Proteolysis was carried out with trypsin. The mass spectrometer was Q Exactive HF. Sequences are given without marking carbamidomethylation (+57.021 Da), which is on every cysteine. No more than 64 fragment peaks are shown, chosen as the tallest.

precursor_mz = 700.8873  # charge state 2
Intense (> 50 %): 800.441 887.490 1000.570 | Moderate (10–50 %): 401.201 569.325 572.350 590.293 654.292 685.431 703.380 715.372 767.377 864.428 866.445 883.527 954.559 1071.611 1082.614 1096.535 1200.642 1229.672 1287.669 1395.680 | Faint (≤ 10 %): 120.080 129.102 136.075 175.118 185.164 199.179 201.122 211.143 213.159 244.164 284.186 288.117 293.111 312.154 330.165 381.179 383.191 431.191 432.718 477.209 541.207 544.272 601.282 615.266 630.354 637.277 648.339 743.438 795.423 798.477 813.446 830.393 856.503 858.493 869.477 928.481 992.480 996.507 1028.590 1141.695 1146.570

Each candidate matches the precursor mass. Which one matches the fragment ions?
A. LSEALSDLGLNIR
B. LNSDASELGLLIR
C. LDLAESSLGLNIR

LSEALSDLGLNIR, choice A. A count of matched b and y ions gives 10 for A, 3 for B and 4 for C.

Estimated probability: 0.99
Peaks accounted for: y1 (175.118) | y5 (572.350) | y6 (685.431) | y8 (887.490) | y9 (1000.570) | y10 (1071.611) | y11 (1200.642) | b2 (201.122) | b3 (330.165) | b4 (401.201) | y8-H2O (869.477) | b3-H2O (312.154) | b4-H2O (383.191) | b11-NH3 (1096.535) | SEA internal (288.117)